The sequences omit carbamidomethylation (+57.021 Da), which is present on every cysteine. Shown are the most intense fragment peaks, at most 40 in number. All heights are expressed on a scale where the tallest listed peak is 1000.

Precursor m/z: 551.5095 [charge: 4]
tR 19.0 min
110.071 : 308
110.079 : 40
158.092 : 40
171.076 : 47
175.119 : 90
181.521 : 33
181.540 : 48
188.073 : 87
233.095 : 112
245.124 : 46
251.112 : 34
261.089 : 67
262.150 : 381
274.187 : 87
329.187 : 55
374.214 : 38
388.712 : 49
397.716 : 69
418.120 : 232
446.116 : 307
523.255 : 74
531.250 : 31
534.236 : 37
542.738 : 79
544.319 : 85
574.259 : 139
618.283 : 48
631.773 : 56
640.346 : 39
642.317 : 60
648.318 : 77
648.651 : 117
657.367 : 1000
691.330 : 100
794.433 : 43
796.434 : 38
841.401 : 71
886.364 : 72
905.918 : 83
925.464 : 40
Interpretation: MELERPGKDGGSRGDSPGDSR
Confidence: strong
Other possibilities: none found
Modifications: none
Share of listed intensity explained: 29%
Cleavages seen: 8 of 20
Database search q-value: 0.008
Precursor neutral mass: 2202.009 Da
Fragment matches:
mz,ion
262.150,y2
574.259,y12++
648.651,y19+++ M+1
233.095,a2
691.330,y20+++
175.119,y1
648.318,y19+++
261.089,b2
631.773,y13++
618.283,y6
245.124,y2-NH3
158.092,y1-NH3
531.250,y5

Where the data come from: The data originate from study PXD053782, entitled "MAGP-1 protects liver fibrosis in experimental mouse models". In terms of species, the sample is from Mus musculus. Conditions of this sample: material: liver extracellular matrix scaffold; genotype: wild type (Mfap2+/+ littermate); treatment: carbon tetrachloride (CCl4) injection; time: 8 weeks of CCl4; extract: decellularized insoluble matrix, in-solution digest. Enzyme: trypsin. Peptides were fragmented with HCD and the spectra were recorded on LTQ Orbitrap Elite.